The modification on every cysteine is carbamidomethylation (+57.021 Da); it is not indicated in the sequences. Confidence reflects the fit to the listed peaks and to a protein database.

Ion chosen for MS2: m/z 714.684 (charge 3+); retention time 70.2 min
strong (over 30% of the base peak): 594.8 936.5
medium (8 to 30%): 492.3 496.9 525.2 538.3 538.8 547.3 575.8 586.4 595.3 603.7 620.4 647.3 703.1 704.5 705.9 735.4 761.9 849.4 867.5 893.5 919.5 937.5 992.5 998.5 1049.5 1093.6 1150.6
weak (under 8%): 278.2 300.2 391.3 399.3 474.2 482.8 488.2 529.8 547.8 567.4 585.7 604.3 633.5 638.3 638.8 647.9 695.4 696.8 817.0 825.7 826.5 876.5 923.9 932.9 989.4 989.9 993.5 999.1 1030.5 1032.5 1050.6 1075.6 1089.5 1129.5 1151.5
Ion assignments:
m/z 278.2: y2 +MK
m/z 391.3: y3 +L
m/z 492.3: y4 +T
m/z 620.4: y6 +GA
m/z 735.4: y7 +D
m/z 849.4: y8 +N
m/z 936.5: y9 +S
m/z 1049.5: y10 +I
m/z 525.2: y10++
m/z 1150.6: y11 +T
m/z 575.8: y11++
m/z 893.5: b8
m/z 992.5: b9 +V
m/z 496.9: b9++
m/z 1093.6: b10 +T
m/z 547.3: b10++
m/z 603.7: b11++ +I
m/z 647.3: b12++ +S
m/z 704.5: b13++ +N
m/z 761.9: b14++ +D
m/z 932.9: b18++
m/z 998.5: b19++ +M
m/z 919.5: y9-NH3
m/z 1032.5: y10-NH3
m/z 1075.6: b10-H2O
m/z 538.3: b10-H2O++
m/z 594.8: b11-H2O++
m/z 695.4: b13-H2O++
m/z 867.5: b17-H2O++
m/z 937.5: y9 isotope
m/z 993.5: b9 isotope
m/z 1050.6: y10 isotope
m/z 1151.5: y11 isotope
First choice: LIHDENGNVTISNDGATLMK - very strong, 99%
Mods: none
Calculated monoisotopic mass: 2141.0423 Da
Protein match: T-complex protein 1 subunit eta (AB1Y20_012104, A0AB34IPZ6)
Residues: 54-73
Organism: Prymnesium parvum
Neutral mass: 2141.030 Da
Residues the ladder does not order: L1-N8, G15-A16

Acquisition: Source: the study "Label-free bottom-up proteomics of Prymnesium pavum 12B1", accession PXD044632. The sample is from Prymnesium parvum. Experimental condition: strain: 12B1; material: lyophilized cell pellet; extract: tryptic peptides (urea/SDS lysate). The digest was prepared with trypsin. Spectra from Orbitrap Fusion, fragmentation method CID. Low-resolution MS/MS; allow 0.5 m/z on fragment masses.